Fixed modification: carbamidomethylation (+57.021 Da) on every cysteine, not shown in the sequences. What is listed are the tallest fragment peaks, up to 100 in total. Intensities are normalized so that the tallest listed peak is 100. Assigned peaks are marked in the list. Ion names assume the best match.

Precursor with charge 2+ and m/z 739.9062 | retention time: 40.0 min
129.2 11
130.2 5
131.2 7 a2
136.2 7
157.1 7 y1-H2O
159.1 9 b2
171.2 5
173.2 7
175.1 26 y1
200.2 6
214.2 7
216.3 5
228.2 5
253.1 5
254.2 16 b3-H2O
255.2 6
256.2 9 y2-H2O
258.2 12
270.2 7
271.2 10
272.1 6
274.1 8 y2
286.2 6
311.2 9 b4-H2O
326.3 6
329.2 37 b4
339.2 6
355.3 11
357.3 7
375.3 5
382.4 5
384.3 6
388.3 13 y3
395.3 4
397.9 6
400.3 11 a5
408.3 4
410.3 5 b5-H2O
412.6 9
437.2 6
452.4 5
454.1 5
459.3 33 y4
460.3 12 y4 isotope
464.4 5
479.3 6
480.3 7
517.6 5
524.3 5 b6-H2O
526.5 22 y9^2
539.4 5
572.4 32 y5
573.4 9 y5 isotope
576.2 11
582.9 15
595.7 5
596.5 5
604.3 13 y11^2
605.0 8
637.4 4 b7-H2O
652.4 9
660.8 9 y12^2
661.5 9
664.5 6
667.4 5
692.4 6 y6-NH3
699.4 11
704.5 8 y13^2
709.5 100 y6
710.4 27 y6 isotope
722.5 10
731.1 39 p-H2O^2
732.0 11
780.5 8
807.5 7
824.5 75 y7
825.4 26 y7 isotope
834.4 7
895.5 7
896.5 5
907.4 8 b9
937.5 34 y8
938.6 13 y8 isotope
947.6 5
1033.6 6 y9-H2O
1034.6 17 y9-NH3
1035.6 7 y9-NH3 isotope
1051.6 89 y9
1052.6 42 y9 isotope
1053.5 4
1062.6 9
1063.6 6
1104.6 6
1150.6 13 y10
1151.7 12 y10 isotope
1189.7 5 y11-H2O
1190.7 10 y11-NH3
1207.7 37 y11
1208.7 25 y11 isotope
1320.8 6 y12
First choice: ASLGVNIDHIANVR, 99%
PTMs: none
Precursor mass error: -1.5 ppm
Matched intensity: 70%
Backbone bonds with an ion: 13 of 13
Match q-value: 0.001

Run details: The sample was sourced from Synechococcus sp. Conditions of this sample: strain: WH7803; genotype: wild type; medium: ASW medium. Proteins were digested with trypsin. Instrument: Orbitrap Fusion; fragmentation: HCD. Fragment m/z values are accurate only to about 0.5.